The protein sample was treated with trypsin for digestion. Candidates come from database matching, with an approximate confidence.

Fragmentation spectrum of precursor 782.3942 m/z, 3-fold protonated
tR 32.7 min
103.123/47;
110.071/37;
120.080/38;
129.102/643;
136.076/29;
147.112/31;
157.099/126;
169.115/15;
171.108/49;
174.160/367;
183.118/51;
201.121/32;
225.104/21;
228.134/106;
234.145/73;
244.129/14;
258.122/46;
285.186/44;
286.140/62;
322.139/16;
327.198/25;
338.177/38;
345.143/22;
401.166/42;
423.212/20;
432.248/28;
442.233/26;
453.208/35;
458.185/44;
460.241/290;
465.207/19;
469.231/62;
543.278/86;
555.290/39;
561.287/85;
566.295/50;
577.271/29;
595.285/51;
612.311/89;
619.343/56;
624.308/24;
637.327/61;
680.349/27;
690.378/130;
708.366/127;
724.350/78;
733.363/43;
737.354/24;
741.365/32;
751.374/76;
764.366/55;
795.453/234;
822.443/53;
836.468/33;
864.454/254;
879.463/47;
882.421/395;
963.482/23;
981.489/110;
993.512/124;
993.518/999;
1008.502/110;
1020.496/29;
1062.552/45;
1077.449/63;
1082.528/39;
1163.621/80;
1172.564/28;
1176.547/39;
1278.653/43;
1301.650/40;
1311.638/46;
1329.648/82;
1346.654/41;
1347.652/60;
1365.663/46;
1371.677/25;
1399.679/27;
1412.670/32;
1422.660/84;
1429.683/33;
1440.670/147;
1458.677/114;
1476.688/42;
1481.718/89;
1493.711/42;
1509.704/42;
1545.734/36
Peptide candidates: {"GVAADLSHIPTNSTVTGYTPESK": "very high"}
Monoisotopic mass: 2344.1547 Da | Precursor error: +2.6 ppm | Share of listed intensity explained: 39% | Bonds covered: 13 of 22 | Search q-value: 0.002 | Measured neutral mass: 2344.161 Da | Order not fixed by the main ion series: G1-V2, A4-H8, P10-T11, N12-S13, T16-G17, P20-E21
Annotated peaks:
immonium H: 110.071
a2: 129.102
immonium Y: 136.076
y1: 147.112
b2: 157.099
b3: 228.134
y2: 234.145
int(TGY): 322.139
y4-H2O: 442.233
int(DLSH): 453.208
y4: 460.241
y5-H2O: 543.278
y5: 561.287
y6: 724.350
b8-H2O: 733.363
y14^2: 741.365
b8: 751.374
a9: 836.468
b9: 864.454
y8: 882.421
y9-H2O: 963.482
y9: 981.489
b11: 1062.552
y10: 1082.528
b14-H2O: 1346.654
b14-NH3: 1347.652
y14: 1481.718